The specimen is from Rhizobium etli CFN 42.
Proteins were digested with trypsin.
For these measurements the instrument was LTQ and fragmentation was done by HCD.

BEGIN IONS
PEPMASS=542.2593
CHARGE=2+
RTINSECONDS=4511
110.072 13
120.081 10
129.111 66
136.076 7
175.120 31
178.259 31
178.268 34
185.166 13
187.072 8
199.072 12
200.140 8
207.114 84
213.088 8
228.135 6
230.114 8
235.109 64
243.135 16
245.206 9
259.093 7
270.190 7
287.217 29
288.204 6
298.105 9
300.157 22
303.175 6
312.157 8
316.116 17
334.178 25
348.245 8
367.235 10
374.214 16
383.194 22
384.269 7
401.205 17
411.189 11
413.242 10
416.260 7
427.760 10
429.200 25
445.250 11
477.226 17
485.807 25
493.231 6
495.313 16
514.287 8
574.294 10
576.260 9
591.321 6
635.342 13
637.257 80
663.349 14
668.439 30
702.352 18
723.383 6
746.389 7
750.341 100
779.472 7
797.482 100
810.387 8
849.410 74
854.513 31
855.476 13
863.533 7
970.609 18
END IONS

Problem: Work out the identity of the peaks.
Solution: y1 (175.120), y4 (477.226), y5 (637.257), y6 (750.341), y7 (849.410), b2 (235.109), b3 (334.178), a2 (207.114), imm F (120.081)

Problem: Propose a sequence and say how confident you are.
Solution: SFVIC[Carbamidomethyl]C[Carbamidomethyl]AAR
P(correct): 99%

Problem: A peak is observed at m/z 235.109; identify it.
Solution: Identity of m/z 235.109: b2 - the first 2 residues (SF), charge 1+.

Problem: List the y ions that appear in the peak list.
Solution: y1, y4, y5, y6 and y7.